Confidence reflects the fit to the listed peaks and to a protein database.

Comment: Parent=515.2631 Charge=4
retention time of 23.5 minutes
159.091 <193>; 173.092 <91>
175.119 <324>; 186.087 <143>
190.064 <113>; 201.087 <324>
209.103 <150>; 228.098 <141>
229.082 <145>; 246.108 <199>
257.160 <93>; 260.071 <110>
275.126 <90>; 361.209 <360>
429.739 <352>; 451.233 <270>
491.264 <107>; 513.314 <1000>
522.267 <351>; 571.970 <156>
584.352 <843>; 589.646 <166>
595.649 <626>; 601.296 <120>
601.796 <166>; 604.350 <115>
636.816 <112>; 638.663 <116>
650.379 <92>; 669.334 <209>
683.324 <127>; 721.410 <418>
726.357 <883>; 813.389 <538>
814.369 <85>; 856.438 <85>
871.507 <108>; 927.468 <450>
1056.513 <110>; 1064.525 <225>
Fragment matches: 175.12: y1 +R | 513.31: y4 +PQL | 257.16: y4^2+ | 584.35: y5 +A | 721.41: y6 +H | 361.21: y6^2+ | 429.74: y7^2+ +H | 571.97: y14^3+ | 595.65: y15^3+ +A | 638.66: y16^3+ +E | 246.11: a2 | 173.09: EA-CO internal | 201.09: EA internal | 209.10: HA internal | 275.13: HH internal | 159.09: imm W
ID: (+57.02)-SEAGRIEVWDHHAPQLR (moderate, 75%)
Measured neutral mass: 2057.023 Da

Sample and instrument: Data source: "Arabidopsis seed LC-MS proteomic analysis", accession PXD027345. Source species: Arabidopsis thaliana. Sample conditions: strain: Columbia-0; material: germinating seeds; genotype: wild type; extract: total protein, chloroform/methanol precipitation, tryptic digest. Proteins were proteolysed with trypsin. Recorded with HCD fragmentation (instrument: Q Exactive HF).